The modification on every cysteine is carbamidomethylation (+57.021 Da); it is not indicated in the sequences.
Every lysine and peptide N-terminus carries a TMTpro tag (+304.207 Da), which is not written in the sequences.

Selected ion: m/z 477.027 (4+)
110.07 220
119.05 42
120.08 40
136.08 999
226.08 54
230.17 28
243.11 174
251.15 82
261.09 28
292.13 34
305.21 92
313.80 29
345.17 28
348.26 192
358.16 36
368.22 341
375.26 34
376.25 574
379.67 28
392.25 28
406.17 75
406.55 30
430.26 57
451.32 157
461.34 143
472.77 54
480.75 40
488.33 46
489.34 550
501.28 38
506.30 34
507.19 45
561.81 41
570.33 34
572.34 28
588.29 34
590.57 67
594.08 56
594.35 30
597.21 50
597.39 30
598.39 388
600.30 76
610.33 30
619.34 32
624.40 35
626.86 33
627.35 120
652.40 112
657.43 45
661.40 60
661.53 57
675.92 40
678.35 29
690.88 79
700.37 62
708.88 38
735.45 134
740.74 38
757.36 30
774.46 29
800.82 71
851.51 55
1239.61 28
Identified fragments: [(451.32, "y_1"), (598.39, "y_2"), (735.45, "y_3"), (368.22, "y_3²⁺"), (506.30, "y_5²⁺"), (570.33, "y_6²⁺"), (627.35, "y_7²⁺"), (708.88, "y_8²⁺"), (376.25, "b_1"), (489.34, "b_2"), (652.40, "b_3"), (561.81, "y_6-NH3²⁺"), (700.37, "y_8-NH3²⁺"), (348.26, "a_1"), (461.34, "a_2"), (624.40, "a_3"), (472.77, "p-NH3⁴⁺"), (243.11, "internal-NQ"), (251.15, "internal-IH"), (292.13, "internal-QY"), (406.17, "internal-YNQ"), (110.07, "imm(H)"), (120.08, "imm(F)"), (136.08, "imm(Y)"), (305.21, "tag ion")]
Rank 1: ALYNQYIHFK
Assignment confidence: 0.99
Mods: only the fixed ones | Molecular formula: C79[13C]14H139N17[15N]4O21 | Matched intensity: 74% | Bond coverage: 8 of 9 | Taxon: Homo sapiens | Observed mass: 1904.079 Da | Residues whose order the peaks leave open: Y6-I7

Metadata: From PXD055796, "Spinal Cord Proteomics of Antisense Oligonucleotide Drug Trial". The sample analysed here came from Homo sapiens. Sample conditions: run type: fraction series; material: spinal cord tissue; extract: high-pH reversed-phase peptide fraction; fraction: 28. Protein cleavage by trypsin. Instrument = Orbitrap Astral; fragmentation = HCD.